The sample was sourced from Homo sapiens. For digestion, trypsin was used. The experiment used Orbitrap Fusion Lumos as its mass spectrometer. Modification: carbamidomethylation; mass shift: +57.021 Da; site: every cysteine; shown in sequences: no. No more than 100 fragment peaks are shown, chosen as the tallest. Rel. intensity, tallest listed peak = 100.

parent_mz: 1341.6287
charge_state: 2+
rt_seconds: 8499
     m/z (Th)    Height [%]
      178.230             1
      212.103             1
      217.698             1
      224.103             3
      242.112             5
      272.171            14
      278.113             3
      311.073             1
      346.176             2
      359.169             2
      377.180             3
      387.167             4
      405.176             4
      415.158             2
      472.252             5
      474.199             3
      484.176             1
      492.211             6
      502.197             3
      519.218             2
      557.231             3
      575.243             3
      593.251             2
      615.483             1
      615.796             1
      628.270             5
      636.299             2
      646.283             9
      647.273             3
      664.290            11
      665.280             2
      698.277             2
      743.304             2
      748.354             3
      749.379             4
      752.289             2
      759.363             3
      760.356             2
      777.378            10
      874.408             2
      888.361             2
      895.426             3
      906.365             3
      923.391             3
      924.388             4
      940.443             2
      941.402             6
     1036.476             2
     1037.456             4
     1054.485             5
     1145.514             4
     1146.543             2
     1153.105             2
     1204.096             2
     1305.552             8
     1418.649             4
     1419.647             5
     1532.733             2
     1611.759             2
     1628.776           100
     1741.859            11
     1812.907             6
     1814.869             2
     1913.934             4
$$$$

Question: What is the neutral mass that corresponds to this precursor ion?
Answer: 2681.243 Da, from (m/z − 1.00728) × 2.

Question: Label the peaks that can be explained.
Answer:
272.171 y2 +PR
472.252 y4 +AE
748.354 y6 +FE
895.426 y7 +F
1145.514 y9 +SY
1305.552 y10 +C
1418.649 y11 +L
1628.776 y13 +PL
1741.859 y14 +I
1812.907 y15 +A
1913.934 y16 +T
278.113 b2 +YN
519.218 b5 +PGS
941.402 b9
1054.485 b10 +I
1611.759 y13-NH3
415.158 b4-NH3
502.197 b5-NH3
752.289 b7-NH3
923.391 b9-H2O
1036.476 b10-H2O
1037.456 b10-NH3
212.103 NP internal
224.103 PGS-H2O internal
242.112 PGS internal
405.176 PGSY internal
492.211 PGSYS internal
1419.647 y11 iso1

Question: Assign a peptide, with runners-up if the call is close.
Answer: YNPGSYSTAIPLLCSYFFEAEPR
Confidence: very strong

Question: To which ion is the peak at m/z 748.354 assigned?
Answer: The signal at m/z 748.354 corresponds to y6, namely the last 6 residues (FEAEPR), charge 1+.

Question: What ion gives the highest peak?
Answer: The ion y13 accounts for m/z 1628.776: the last 13 residues (PLLCSYFFEAEPR), charge 1+.

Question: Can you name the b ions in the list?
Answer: b2, b5, b9 and b10.

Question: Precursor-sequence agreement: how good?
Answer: Referenced to the computed m/z of 1341.6309, the error is -1.6 ppm.